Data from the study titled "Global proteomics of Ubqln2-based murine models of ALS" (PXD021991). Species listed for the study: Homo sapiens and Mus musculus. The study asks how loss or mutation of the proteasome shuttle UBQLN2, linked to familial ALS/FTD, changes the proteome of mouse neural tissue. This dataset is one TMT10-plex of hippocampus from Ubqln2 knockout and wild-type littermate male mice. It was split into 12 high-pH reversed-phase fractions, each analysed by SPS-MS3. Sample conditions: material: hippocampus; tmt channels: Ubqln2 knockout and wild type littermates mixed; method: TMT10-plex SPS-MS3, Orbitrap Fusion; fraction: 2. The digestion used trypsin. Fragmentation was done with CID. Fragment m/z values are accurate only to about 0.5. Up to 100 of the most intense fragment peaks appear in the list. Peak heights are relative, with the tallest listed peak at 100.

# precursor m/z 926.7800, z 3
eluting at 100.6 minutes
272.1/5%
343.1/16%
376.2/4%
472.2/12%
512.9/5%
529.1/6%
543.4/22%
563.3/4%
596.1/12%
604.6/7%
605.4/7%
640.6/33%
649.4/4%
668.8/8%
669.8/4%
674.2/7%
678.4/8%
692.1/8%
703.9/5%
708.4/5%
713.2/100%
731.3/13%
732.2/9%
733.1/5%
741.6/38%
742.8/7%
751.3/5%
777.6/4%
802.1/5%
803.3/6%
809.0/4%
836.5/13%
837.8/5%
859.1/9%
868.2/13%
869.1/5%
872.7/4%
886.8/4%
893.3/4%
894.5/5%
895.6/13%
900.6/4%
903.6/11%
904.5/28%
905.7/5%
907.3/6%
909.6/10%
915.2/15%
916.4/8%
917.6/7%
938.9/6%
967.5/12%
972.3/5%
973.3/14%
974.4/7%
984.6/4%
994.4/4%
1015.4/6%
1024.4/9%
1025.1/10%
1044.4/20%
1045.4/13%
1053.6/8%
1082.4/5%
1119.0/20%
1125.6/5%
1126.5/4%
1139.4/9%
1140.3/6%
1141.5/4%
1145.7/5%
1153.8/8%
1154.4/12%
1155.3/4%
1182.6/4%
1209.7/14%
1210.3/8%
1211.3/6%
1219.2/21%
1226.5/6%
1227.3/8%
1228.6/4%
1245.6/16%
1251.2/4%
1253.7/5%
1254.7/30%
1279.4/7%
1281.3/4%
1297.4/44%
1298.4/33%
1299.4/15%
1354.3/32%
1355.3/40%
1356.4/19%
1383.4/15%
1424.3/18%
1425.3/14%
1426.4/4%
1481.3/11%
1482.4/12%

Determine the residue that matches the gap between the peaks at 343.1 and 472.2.
Here the gap is 129.1, a match for glutamate (E) with its residue mass of 129.0.

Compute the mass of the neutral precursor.
The m/z less the proton mass (1.00728), all multiplied by 3, is 2777.318 Da.

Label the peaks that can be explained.
343.1 y3, 472.2 y4, 543.4 y5, 674.2 y6, 731.3 y7, 973.3 y11, 1044.4 y12, 713.2 y16(2+), 741.6 y17(2+), 708.4 b4, 836.5 b5, 967.5 b6, 1125.6 b8, 1226.5 b9, 1297.4 b10, 1354.3 b11, 803.3 b14(2+), 868.2 b15(2+), 903.6 b16(2+), 1119.0 b22(2+), 1154.4 b23(2+), 1209.7 b24-H2O(2+), 859.1 b15-H2O(2+) or y9, 1024.4 b7 or b20(2+), 974.4 y11 iso1, 1045.4 y12 iso1, 1126.5 b8 iso1, 1298.4 b10 iso1

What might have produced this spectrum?
* (tmt)-SMFLQMGTTAGPPGEAGGGAGMAEAPR, 0.99